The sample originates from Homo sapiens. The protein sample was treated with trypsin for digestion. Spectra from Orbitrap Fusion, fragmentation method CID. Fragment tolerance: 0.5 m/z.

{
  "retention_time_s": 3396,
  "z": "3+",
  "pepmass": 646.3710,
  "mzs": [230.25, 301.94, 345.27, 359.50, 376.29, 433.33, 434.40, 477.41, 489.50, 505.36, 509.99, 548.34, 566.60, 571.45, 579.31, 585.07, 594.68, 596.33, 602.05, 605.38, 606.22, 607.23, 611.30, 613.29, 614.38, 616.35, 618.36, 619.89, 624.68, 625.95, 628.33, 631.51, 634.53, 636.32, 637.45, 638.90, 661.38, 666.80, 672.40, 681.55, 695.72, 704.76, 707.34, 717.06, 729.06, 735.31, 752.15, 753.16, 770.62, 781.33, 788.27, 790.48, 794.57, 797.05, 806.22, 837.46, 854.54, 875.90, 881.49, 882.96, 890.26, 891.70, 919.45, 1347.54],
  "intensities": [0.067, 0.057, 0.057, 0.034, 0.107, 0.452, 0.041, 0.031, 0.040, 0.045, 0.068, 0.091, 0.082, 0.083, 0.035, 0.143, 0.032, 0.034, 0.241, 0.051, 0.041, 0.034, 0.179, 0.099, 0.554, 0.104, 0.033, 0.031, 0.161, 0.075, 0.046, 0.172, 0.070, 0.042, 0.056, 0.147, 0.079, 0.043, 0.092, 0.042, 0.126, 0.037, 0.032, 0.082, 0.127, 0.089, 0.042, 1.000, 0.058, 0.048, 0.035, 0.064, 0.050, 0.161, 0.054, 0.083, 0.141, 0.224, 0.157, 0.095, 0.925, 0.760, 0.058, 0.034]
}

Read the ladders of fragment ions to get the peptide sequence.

The precursor appears at m/z 646.3710 with charge 3+; its neutral mass is 1936.091 Da.

y ions read from the C-terminal end; the starting point is water plus a proton (19.018):
y1 376.29: +357.27 = K(+229.16)
y2 433.33: +57.04 = G
y3 548.34: +115.01 = D
y4 661.38: +113.04 = L/I
Last y -> MH+ (whole peptide): 1275.72 = an unassigned stretch

b ladder as read from the N-terminus, with a proton (1.007) as the base:
b1 345.27: +344.26 = D with the terminal +229.16
b2 505.36: +160.09 = C(+57.02)
b4 735.31: +229.95 = maybe D + D, or E + T, or M + V; order not shown
b5 806.22: +70.91 = A
b6 919.45: +113.23 = L/I

From b 919.45, y 661.38 and the neutral mass: 357.28 = K(+229.16)

That gives [TMT6plex]-DC[Carbamidomethyl]<229.95>ALK[TMT6plex]LDGK[TMT6plex]; these steps do not settle the rest. Any L could be I.

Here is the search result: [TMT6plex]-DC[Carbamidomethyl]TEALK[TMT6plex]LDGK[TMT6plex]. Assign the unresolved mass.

TE weighs 230.090, for the gap of 229.95.
Its calculated mass is 1936.091 Da, and the precursor gives 1936.091.

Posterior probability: 99%
Marked peaks: y1 (376.29); y2 (433.33); y3 (548.34); y4 (661.38); y5 2+ (509.99); y6 2+ (566.60); y7 2+ (602.05); y9 2+ (717.06); y10 2+ (797.05); b1 (345.27); b2 (505.36); b4 (735.31); b5 (806.22); b6 (919.45); b7 2+ (638.90); b8 2+ (695.72); b9 2+ (753.16); a4 (707.34); y2 isotope (434.40)